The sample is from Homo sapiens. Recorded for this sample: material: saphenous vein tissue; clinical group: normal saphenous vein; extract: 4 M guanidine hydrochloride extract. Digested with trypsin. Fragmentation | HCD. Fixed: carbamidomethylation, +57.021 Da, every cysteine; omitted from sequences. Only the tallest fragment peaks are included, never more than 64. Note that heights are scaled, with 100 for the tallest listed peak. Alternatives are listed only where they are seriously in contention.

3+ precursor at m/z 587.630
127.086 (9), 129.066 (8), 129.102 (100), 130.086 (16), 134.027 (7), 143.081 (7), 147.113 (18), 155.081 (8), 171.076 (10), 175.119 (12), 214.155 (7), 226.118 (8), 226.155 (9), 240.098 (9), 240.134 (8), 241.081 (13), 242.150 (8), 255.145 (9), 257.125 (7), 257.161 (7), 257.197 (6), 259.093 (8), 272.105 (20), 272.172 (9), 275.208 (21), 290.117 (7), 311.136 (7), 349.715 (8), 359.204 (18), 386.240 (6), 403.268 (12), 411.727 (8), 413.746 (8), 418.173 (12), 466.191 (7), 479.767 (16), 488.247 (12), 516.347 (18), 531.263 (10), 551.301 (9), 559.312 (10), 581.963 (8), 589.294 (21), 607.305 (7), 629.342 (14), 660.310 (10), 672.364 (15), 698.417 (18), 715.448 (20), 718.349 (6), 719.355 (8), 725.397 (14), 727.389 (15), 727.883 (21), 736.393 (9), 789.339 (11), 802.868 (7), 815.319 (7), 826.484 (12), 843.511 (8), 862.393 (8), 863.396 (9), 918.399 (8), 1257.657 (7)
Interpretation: CKQ[Deamidated]LEEEQQALQKK
Confidence in the match: probable, 90%
Modifications: deamidation on Q3; Chemical formula: C73H125N21O27S; Matched intensity: 53%; Organism: Homo sapiens; Order not shown by the fragments: C1-Q3, Q9-A10
Fragment annotation: {"129.102": "y1-H2O", "130.086": "y1-NH3", "147.113": "y1", "257.125": "b4-H2O^2+", "257.197": "y2-H2O", "272.105": "b2-NH3", "275.208": "y2", "349.715": "y6-NH3^2+", "386.240": "y3-NH3", "403.268": "y3", "413.746": "y7-NH3^2+", "418.173": "b3", "516.347": "y4", "531.263": "b4", "551.301": "y9^2+", "581.963": "precursor-NH3^3+", "607.305": "y10-NH3^2+", "660.310": "b5", "672.364": "y11^2+", "698.417": "y6-NH3", "715.448": "y6", "727.883": "y12-H2O^2+", "789.339": "b6", "826.484": "y7-NH3", "843.511": "y7", "918.399": "b7"}